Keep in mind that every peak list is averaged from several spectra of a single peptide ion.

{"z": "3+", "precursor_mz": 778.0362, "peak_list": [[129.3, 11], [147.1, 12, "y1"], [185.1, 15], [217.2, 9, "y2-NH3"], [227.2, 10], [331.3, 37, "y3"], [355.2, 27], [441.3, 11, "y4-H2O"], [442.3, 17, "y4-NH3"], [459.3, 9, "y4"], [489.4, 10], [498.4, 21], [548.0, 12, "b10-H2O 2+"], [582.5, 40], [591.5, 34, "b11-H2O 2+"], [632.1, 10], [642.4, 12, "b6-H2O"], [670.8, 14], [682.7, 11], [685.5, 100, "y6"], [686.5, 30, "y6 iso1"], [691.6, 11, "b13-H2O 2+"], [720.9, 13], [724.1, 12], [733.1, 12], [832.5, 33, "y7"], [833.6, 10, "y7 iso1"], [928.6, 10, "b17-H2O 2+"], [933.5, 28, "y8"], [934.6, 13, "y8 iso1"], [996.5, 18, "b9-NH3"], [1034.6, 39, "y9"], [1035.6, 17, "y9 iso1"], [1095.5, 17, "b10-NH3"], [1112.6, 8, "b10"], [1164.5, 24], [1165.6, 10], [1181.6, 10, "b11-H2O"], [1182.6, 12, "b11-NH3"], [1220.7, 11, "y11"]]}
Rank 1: QTSEVDHSEVSVTTFPEQPSK, probability 0.90
Modifications: none
Matched intensity: 68%
Bond coverage: 8 of 20
Order not shown by the fragments: Q1-V10, S11-V12, P16-E17, P19-S20

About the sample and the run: Species: Zea mays. Ion dissociation was performed by HCD. Fragment m/z values are accurate only to about 0.5.